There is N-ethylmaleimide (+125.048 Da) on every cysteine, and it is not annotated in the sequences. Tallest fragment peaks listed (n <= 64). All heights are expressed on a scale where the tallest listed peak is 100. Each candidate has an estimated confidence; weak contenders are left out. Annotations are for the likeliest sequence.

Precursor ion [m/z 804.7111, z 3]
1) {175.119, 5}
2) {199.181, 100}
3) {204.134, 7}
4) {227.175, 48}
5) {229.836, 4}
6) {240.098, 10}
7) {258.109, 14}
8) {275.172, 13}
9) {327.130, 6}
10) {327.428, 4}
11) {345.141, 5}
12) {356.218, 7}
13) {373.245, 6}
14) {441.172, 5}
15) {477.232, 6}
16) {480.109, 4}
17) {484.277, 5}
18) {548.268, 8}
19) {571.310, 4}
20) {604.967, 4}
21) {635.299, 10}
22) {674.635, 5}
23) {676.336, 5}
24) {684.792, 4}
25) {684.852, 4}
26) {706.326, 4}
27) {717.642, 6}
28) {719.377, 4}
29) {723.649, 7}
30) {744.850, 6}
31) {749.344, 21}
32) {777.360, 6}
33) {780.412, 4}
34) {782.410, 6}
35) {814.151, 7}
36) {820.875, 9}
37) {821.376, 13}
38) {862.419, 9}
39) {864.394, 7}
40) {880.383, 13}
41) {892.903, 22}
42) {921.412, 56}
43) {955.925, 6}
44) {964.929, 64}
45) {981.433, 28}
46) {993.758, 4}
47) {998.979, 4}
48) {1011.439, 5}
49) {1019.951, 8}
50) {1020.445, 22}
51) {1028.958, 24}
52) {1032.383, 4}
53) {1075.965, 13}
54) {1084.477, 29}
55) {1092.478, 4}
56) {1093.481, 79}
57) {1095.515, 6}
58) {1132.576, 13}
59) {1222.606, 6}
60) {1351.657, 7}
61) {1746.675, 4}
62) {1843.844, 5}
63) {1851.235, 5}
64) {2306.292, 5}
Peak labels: 199.18: a2, 204.13: y2, 227.18: b2, 240.10: int EQ-H2O, 258.11: int EQ, 275.17: y3, 327.13: int EQS-H2O, 345.14: int EQS, 356.22: b3, 477.23: y5, 484.28: b4, 548.27: y6, 571.31: b5, 635.30: y7, 676.34: y13++, 749.34: y8, 777.36: y15++, 820.88: y16++, 821.38: y16++ isotope, 864.39: y17++, 880.38: y9, 892.90: y18++, 921.41: y19++, 955.93: y20-H2O++, 964.93: y20++, 981.43: y10, 1019.95: y21-H2O++, 1020.45: y21-NH3++, 1028.96: y21++, 1084.48: y22-H2O++, 1093.48: y22++, 1222.61: y12, 1351.66: y13
Top hit: LIEQSGGSSSDEKITMNSASDAGK [0.99]
Chemical formula: C96H162N28O42S
Calculated mass: 2411.1122 Da
Intensity explained: 80%
Backbone bonds with an ion: 18 of 23
Order not shown by the fragments: S10-D11, K13-I14, S20-D21, G23-K24

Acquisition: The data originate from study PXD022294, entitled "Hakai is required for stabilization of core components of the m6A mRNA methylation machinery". The material is from Drosophila melanogaster. The sample: strain: S2R+; material: cells; genotype: control knockdown (lacZ dsRNA). Cleavage enzyme: trypsin. Instrument: Q Exactive Plus (fragmentation by HCD).